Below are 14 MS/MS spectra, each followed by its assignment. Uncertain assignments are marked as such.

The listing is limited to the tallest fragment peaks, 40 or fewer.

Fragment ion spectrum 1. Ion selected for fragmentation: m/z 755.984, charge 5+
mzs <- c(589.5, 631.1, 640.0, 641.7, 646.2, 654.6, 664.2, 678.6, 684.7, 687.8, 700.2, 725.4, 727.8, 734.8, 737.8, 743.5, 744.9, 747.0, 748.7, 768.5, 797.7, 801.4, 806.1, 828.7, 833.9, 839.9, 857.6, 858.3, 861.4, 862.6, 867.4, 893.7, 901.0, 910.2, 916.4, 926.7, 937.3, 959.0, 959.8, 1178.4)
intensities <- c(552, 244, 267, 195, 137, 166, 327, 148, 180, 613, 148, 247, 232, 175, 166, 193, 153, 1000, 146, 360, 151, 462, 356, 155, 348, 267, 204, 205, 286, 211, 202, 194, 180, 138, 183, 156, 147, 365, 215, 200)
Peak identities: {"b15(3+)": 664.2, "b16(3+)": 687.8, "b18(3+)": 768.5, "y6": 801.4, "b19(3+)": 806.1, "b20(3+)": 839.9, "y15(2+)": 893.7}
Interpretation: (tmt)-HLNRPTLDDSSEEEHAIEITTQEVTQLFHR selected as M+1 (prob. 99%)
Mods: a TMT 6/10/11-plex tag on the N-terminus
Formula: C159[13C]4H257N46[15N]O56
Calculated monoisotopic mass: 3773.8812 Da

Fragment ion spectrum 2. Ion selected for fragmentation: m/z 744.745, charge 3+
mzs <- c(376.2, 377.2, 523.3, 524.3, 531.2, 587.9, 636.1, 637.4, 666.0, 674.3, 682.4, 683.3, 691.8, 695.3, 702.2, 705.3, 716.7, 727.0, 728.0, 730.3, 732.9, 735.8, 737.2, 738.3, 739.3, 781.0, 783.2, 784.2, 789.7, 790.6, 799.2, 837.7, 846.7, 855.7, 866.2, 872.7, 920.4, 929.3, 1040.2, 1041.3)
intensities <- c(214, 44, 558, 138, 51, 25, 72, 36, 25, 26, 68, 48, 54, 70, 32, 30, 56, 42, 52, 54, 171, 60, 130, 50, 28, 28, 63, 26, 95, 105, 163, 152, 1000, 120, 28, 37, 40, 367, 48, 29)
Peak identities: {"y1": 376.2, "y1+i": 377.2, "y2": 523.3, "y2+i": 524.3, "b3": 531.2, "b11(2+)": 691.8, "y4": 737.2, "y4+i": 738.3, "b5": 783.2, "b5+i": 784.2, "b13-H2O(2+)": 789.7, "b13(2+)": 799.2, "b14-H2O(2+)": 846.7, "b14(2+)": 855.7, "b15(2+)": 929.3}
Interpretation: (tmt)-ETAC(triox)TTGVLQTLTLFK(tmt) (prob. 85%)
Mods: a TMT 6/10/11-plex tag on the N-terminus, trioxidation on C4 and a TMT 6/10/11-plex tag on K16
Formula: C92[13C]8H168N20[15N]2O32S
Calculated monoisotopic mass: 2231.2125 Da

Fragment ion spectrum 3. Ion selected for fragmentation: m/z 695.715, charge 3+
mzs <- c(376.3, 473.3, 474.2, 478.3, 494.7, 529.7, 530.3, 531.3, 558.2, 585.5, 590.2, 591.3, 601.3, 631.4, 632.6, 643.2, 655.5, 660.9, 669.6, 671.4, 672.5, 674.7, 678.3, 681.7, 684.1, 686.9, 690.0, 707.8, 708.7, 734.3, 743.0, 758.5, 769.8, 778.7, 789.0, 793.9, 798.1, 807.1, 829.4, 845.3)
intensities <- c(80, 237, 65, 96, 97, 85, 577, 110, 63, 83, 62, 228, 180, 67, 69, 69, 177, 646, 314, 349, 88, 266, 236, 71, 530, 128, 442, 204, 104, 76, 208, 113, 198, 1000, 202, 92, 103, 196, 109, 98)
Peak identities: {"y1": 376.3, "y2": 473.3, "y2+i": 474.2, "y8(2+)": 494.7, "y9(2+)": 529.7, "y3": 530.3, "y3+i": 531.3, "y10(2+)": 558.2, "b10-H2O(2+)": 591.3, "y4": 601.3, "b4": 671.4, "b4+i": 672.5, "precursor-H2O(3+)": 690.0, "y13(2+)": 707.8, "b13(2+)": 743.0, "y14(2+)": 758.5, "b14(2+)": 778.7, "b15(2+)": 807.1, "y6": 829.4}
Interpretation: (tmt)-LNITPN(deam)SGATGNNAGPK(tmt) (prob. 60%); (tmt)-LNITPNSGATGNN(deam)AGPK(tmt) (prob. 10%); (tmt)-LNITPNSGATGN(deam)NAGPK(tmt) (prob. 10%); (tmt)-LN(deam)ITPNSGATGNNAGPK(tmt) (prob. 10%)
Positional isomers that this scan does not fully resolve.

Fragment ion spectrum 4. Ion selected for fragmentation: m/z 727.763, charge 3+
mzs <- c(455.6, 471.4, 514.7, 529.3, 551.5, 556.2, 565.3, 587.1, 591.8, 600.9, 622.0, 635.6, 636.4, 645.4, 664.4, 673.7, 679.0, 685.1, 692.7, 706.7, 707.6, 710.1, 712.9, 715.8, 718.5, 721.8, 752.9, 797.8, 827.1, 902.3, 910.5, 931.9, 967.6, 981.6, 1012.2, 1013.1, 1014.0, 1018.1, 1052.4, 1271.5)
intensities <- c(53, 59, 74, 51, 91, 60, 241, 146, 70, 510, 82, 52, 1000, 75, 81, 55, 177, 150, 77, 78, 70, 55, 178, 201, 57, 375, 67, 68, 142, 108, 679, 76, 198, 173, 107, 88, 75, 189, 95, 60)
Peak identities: {"y8(2+)": 455.6, "b5(2+)": 471.4, "b6(2+)": 514.7, "y5": 529.3, "b7(2+)": 565.3, "b1": 587.1, "b8-H2O(2+)": 591.8, "b8(2+)": 600.9, "b9(2+)": 636.4, "b15(3+)": 645.4, "y13(2+)": 664.4, "b16(3+)": 679.0, "y6 or b10(2+)": 685.1, "y14(2+)": 692.7, "precursor-H2O(3+)": 721.8, "y16(2+)": 797.8, "b12(2+)": 827.1, "y8": 910.5, "b14(2+)": 931.9, "b15(2+)": 967.6, "y9": 981.6, "b16(2+)": 1018.1, "y10": 1052.4, "b9": 1271.5}
Interpretation: (tmt)-K(tmt)PLGSSTAAPQRPIATQ (prob. 99%)
Mods: a TMT 6/10/11-plex tag on the N-terminus and a TMT 6/10/11-plex tag on K1
Formula: C90[13C]8H167N25[15N]2O28
Calculated monoisotopic mass: 2180.2683 Da

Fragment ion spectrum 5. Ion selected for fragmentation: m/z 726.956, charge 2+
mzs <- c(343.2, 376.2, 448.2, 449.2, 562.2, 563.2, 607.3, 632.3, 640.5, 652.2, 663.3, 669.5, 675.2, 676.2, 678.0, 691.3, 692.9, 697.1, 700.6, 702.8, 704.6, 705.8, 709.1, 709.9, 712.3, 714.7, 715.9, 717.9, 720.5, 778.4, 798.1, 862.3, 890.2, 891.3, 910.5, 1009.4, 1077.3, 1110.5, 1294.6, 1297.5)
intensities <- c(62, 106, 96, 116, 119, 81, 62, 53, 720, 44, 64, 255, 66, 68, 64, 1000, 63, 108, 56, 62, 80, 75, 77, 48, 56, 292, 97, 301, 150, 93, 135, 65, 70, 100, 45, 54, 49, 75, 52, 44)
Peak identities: {"b1": 343.2, "y1": 376.2, "y2": 562.2, "y3": 675.2, "b6": 890.2}
Interpretation: (tmt)-LTFSVIWK(tmt) selected as M+1 (prob. 65%)

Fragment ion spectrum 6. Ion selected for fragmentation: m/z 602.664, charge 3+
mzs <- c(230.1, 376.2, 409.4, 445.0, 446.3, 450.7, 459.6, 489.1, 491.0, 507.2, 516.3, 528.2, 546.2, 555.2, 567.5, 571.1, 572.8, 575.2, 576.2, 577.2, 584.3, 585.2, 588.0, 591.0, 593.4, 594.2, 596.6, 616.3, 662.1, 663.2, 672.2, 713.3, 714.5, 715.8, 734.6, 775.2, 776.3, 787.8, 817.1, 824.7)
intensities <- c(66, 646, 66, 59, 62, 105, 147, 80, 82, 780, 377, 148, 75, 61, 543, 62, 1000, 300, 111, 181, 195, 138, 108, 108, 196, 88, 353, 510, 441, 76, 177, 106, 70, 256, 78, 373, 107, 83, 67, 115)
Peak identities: {"b7-H2O(2+)": 450.7, "b7(2+)": 459.6, "b8-H2O(2+)": 507.2, "b8(2+)": 516.3, "b9(2+)": 572.8, "y5": 575.2, "y5+i": 576.2, "precursor-H2O(3+)": 596.6, "b10(2+)": 616.3, "y6": 662.1, "y6+i": 663.2, "y7": 775.2, "y7+i": 776.3, "b13(2+)": 787.8, "b6": 817.1}
Interpretation: (tmt)-C(cam)AEAGVTLISPFVGR (prob. 90%)
Mods: a TMT 6/10/11-plex tag on the N-terminus and carbamidomethylation on C1
Formula: C77[13C]4H133N20[15N]O23S
Calculated monoisotopic mass: 1804.9708 Da

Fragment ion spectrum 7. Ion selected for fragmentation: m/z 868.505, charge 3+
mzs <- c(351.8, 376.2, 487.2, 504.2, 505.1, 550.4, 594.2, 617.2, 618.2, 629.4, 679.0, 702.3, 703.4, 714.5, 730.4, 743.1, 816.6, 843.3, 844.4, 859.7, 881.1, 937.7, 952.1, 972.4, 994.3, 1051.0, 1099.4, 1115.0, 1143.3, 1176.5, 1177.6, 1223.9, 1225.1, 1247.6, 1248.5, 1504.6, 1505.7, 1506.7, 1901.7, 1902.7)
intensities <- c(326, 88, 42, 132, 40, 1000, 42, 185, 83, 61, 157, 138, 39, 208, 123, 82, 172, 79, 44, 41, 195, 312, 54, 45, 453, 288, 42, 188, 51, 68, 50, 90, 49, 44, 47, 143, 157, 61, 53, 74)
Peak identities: {"b2(2+)": 351.8, "y1": 376.2, "y2": 504.2, "y2+i": 505.1, "b6(2+)": 550.4, "y3": 617.2, "y3+i": 618.2, "b8(2+)": 629.4, "b9(2+)": 679.0, "b2": 702.3, "b2+i": 703.4, "b10(2+)": 714.5, "y4": 730.4, "b11(2+)": 743.1, "b12(2+)": 816.6, "y5": 843.3, "y5+i": 844.4, "b13(2+)": 881.1, "b14(2+)": 937.7, "y6": 972.4, "b15(2+)": 994.3, "b16(2+)": 1051.0, "b6": 1099.4, "b17(2+)": 1115.0, "y8": 1176.5, "y8+i": 1177.6, "y9": 1247.6, "y12": 1504.6, "y12+i": 1505.7, "y16": 1901.7, "y16+i": 1902.7}
Interpretation: (tmt)-K(tmt)DPQGN(deam)GTVAGFELLLQK(tmt) (prob. 98%)
Mods: a TMT 6/10/11-plex tag on the N-terminus, a TMT 6/10/11-plex tag on K1, deamidation on N6 and a TMT 6/10/11-plex tag on K18
Formula: C109[13C]12H198N25[15N]3O34
Calculated monoisotopic mass: 2602.4939 Da

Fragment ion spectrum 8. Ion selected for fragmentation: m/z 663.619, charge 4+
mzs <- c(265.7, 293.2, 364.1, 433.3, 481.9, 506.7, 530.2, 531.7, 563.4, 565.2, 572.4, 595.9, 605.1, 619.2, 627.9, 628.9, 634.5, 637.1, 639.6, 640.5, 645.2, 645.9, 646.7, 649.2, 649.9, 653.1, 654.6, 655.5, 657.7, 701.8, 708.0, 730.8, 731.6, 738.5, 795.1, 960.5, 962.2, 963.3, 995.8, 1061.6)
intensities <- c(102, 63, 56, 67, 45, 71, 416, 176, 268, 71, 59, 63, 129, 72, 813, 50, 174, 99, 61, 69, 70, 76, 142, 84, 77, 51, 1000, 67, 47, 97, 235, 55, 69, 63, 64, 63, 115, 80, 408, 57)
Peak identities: {"y3(2+)": 265.7, "y2": 433.3, "y3": 530.2, "y8(2+) or b7(2+)": 531.7, "b3": 572.4, "y12(2+)": 730.8, "y13(2+)": 795.1, "y7": 960.5, "b16(2+)": 995.8, "y8": 1061.6}
Interpretation: (tmt)-LQTFLETQSQALTEVAMPGK(tmt) selected as M+1 (prob. 90%)
Mods: a TMT 6/10/11-plex tag on the N-terminus and a TMT 6/10/11-plex tag on K20
Formula: C112[13C]8H198N26[15N]2O36S
Calculated monoisotopic mass: 2649.4453 Da

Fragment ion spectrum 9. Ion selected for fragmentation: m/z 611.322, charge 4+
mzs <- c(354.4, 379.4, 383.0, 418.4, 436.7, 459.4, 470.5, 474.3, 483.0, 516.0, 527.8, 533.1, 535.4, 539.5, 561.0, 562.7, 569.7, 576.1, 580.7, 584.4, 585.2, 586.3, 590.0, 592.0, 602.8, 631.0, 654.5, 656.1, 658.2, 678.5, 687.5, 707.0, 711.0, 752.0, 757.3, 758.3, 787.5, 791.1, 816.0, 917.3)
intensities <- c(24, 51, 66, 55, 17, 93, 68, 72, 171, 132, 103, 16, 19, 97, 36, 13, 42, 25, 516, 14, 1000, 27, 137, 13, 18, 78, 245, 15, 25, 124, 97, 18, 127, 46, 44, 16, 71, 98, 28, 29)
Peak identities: {"y2-H2O or b6(2+)": 459.4, "b7(2+)": 516.0, "b8(2+)": 580.7, "b9(2+)": 631.0, "b4": 658.2, "b10-H2O(2+)": 678.5, "b10(2+)": 687.5, "b11(2+)": 752.0, "b5": 757.3, "b5+i": 758.3, "b12(2+)": 787.5, "b13(2+)": 816.0, "b6": 917.3}
Interpretation: (tmt)-ALEDVC(cam)IETIEAGFM(cam)TK(tmt) (prob. 40%)

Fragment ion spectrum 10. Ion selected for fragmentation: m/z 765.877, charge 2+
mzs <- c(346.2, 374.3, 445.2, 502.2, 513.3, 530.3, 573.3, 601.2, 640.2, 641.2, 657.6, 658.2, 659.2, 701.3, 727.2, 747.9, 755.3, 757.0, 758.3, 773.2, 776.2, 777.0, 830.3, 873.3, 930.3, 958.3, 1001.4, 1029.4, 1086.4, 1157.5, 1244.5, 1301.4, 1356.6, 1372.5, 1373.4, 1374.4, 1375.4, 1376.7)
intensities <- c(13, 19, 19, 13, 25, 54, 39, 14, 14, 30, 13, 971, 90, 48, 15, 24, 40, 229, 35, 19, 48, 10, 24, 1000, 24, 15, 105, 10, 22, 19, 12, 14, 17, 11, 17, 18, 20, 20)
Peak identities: {"b3": 445.2, "b4": 502.2, "y5": 530.3, "b5": 573.3, "y7-NH3": 641.2, "y7": 658.2, "y7+i": 659.2, "b6": 701.3, "y8-H2O": 755.3, "precursor-H2O(2+)": 757.0, "b7": 758.3, "y9": 830.3, "b8": 873.3, "b9": 930.3, "b10": 1001.4, "y12": 1086.4, "b14": 1356.6}
Interpretation: (tmt)-GSAGAQGN(deam)GAPSGNR (prob. 99%)
Mods: a TMT 6/10/11-plex tag on the N-terminus and deamidation on N8
Formula: C57[13C]4H100N21[15N]O24
Calculated monoisotopic mass: 1529.7385 Da

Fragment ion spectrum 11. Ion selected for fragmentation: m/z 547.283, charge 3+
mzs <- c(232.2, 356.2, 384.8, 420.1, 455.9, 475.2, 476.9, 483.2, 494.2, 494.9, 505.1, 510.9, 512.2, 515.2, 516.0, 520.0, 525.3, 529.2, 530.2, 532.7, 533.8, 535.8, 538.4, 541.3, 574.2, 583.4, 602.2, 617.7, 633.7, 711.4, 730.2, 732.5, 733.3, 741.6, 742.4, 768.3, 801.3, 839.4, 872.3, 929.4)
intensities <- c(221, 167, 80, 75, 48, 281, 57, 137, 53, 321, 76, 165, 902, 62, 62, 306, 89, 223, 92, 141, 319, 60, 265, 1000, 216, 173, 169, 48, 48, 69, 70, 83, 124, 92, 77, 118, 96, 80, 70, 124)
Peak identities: {"y6(2+) or y3-H2O": 356.2, "y7(2+)": 384.8, "y8(2+)": 420.1, "y9(2+)": 455.9, "y4": 475.2, "y10-H2O(2+)": 510.9, "y10(2+)": 520.0, "b8(2+)": 533.8, "precursor-H2O(3+)": 541.3, "y5 or a3": 574.2, "b9(2+)": 583.4, "b3": 602.2, "b10(2+)": 633.7, "y6": 711.4, "b4": 730.2, "b12(2+)": 733.3, "y7": 768.3, "b5": 801.3, "y8": 839.4, "b6": 872.3, "b7": 929.4}
Interpretation: (tmt)-QEDQAAGHVTQAR (prob. 99%)
Mods: a TMT 6/10/11-plex tag on the N-terminus
Formula: C64[13C]4H111N22[15N]O24
Calculated monoisotopic mass: 1638.8277 Da

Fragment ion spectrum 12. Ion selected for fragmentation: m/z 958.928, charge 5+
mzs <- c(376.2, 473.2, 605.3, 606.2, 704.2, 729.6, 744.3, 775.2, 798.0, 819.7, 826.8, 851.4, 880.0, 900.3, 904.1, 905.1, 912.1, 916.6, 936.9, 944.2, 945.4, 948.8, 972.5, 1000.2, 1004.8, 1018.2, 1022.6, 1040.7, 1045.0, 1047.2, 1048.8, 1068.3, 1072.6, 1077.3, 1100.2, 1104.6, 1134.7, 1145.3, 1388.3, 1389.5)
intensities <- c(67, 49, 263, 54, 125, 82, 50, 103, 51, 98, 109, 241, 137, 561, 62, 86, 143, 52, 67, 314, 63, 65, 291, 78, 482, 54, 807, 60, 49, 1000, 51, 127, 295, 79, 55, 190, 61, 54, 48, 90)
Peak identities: {"y1": 376.2, "y3": 605.3, "y3+i": 606.2, "y4": 704.2, "y11(2+)": 744.3, "y5": 775.2, "b21(3+)": 900.3, "y23(3+)": 912.1, "b14(2+)": 972.5, "y27(3+)": 1048.8, "b16(2+)": 1072.6, "b5": 1104.6, "b22-H2O(2+) or b22-NH3(2+)": 1389.5}
Interpretation: (tmt)-K(tmt)PQYEQLTAAGQGILSRPGEDPSLHGIVNEQLEAVTQK(tmt) selected as M+1 (prob. 75%); (tmt)-K(tmt)PQYEQLTAAGQGILSRPGEDPSLHGIVN(deam)EQLEAVTQK(tmt) (prob. 15%)
The extra dalton could be deamidation or an isotope peak.

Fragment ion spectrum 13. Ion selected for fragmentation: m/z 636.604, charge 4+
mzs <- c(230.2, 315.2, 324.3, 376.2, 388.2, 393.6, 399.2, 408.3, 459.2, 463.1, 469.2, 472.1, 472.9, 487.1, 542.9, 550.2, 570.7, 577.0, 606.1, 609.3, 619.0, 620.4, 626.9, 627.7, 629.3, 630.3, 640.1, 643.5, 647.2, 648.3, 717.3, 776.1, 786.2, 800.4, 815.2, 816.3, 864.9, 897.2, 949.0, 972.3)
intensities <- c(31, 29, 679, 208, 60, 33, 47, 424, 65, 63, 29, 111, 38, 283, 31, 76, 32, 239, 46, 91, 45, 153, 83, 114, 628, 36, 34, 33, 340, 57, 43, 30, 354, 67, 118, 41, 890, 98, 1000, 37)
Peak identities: {"y4(2+)": 324.3, "y1": 376.2, "y6(2+)": 408.3, "y2": 463.1, "b3": 469.2, "y3": 550.2, "b9-H2O(2+)": 620.4, "b9(2+)": 629.3, "y4": 647.2, "y4+i": 648.3, "b13(2+)": 800.4, "y6": 815.2, "y6+i": 816.3, "b14(2+)": 864.9, "b16(2+)": 949.0}
Interpretation: (tmt)-AAPAASDSK(tmt)PSSAEPAPSSK(tmt) (prob. 90%)
Mods: a TMT 6/10/11-plex tag on the N-terminus, a TMT 6/10/11-plex tag on K9 and a TMT 6/10/11-plex tag on K20
Formula: C101[13C]12H186N25[15N]3O37
Calculated monoisotopic mass: 2542.3847 Da

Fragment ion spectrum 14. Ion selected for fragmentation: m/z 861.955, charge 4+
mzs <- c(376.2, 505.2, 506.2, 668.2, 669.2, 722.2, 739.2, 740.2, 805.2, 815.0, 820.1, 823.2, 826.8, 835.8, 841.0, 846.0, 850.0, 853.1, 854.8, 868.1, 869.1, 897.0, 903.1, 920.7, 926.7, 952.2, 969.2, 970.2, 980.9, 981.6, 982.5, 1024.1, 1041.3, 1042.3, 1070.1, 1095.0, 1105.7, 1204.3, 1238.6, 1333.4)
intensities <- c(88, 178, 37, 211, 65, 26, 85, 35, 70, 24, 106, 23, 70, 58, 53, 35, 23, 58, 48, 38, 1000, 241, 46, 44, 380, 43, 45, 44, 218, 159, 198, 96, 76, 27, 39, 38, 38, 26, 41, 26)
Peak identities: {"y1": 376.2, "y2": 505.2, "y2+i": 506.2, "y3": 668.2, "y3+i": 669.2, "y4-NH3": 722.2, "y4": 739.2, "y4+i": 740.2, "y13(2+)": 854.8, "y5": 868.1, "b15(2+)": 869.1, "y6": 969.2, "b17(2+)": 982.5, "b19(2+)": 1095.0}
Interpretation: (tmt)-AALAGGTTM(cam)IIDHVVPEPESSLTEAYEK(tmt) (prob. 20%); (tmt)-AALAGGTTMIIDH(cam)VVPEPESSLTEAYEK(tmt) (prob. 15%)
Positional isomers that this scan does not fully resolve.

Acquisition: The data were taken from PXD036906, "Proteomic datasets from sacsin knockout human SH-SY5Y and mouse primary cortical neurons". This sample is of Mus musculus origin. Digested with trypsin. Peptide fragmentation: CID. Fragment masses are of low resolution, good to about 0.5 m/z.